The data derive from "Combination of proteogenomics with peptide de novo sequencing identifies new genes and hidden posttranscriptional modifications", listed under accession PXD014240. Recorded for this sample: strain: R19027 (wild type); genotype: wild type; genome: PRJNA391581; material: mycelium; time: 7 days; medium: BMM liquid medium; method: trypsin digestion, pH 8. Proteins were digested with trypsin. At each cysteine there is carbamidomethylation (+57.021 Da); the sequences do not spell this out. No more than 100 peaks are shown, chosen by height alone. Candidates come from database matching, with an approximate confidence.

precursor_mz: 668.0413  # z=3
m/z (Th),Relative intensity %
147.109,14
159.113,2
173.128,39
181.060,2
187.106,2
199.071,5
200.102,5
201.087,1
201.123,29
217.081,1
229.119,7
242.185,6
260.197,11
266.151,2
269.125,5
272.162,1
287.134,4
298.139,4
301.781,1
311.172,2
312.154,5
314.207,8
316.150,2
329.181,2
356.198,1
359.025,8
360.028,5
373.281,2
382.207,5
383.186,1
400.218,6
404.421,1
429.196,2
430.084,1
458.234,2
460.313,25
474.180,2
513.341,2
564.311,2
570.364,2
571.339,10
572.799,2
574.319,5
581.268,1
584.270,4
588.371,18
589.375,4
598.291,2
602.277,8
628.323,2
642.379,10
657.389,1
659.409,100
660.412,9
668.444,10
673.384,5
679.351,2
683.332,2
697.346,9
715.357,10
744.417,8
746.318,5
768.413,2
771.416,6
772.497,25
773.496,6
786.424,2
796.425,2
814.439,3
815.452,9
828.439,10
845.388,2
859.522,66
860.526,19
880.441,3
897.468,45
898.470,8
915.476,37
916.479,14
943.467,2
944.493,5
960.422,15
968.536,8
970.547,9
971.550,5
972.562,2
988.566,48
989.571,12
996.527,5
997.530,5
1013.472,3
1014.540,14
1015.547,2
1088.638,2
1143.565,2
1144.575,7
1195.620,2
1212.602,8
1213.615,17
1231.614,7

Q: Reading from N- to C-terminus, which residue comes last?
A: Lysine (K).

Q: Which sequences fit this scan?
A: SLLKAEEGSVESIAQSLLK
Estimated probability: 0.99

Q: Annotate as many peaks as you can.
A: 260.197 -> y2+ | 373.281 -> y3+ | 460.313 -> y4+ | 588.371 -> y5+ | 659.409 -> y6+ | 772.497 -> y7+ | 859.522 -> y8+ | 988.566 -> y9+ | 201.123 -> b2+ | 314.207 -> b3+ | 513.341 -> b5+ | 642.379 -> b6+ | 771.416 -> b7+ | 828.439 -> b8+ | 915.476 -> b9+ | 1014.540 -> b10+ | 242.185 -> y2-H2O+ | 570.364 -> y5-H2O+ | 571.339 -> y5-NH3+ | 970.547 -> y9-H2O+ | 897.468 -> b9-H2O+ | 996.527 -> b10-H2O+ | 1212.602 -> b12-H2O+ | 173.128 -> a2+ | 159.113 -> SV-CO internal | 187.106 -> SV internal | 199.071 -> ES-H2O internal | 200.102 -> AQ internal | 201.087 -> AE internal | 217.081 -> ES internal | 229.119 -> VE internal | 269.125 -> AQS-H2O internal | 272.162 -> SIA internal | 287.134 -> AQS internal | 298.139 -> SVE-H2O internal | 311.172 -> KAE-H2O internal | 316.150 -> SVE internal | 329.181 -> KAE internal | 400.218 -> SIAQ internal | 589.375 -> y5+ 13C | 660.412 -> y6+ 13C | 773.496 -> y7+ 13C | 860.526 -> y8+ 13C | 898.470 -> b9-H2O+ 13C | 916.479 -> b9+ 13C | 971.550 -> y9-H2O+ 13C | 972.562 -> y9-H2O+ 13C2 | 989.571 -> y9+ 13C | 997.530 -> b10-H2O+ 13C | 1015.547 -> b10+ 13C
Looks chimeric with: GFAHADFVDVEAAVNALEK, 3+, precursor 668.33. Ions: 574.319 -> y5+ | 673.384 -> y6+ | 845.388 -> b8+ | 960.422 -> b9+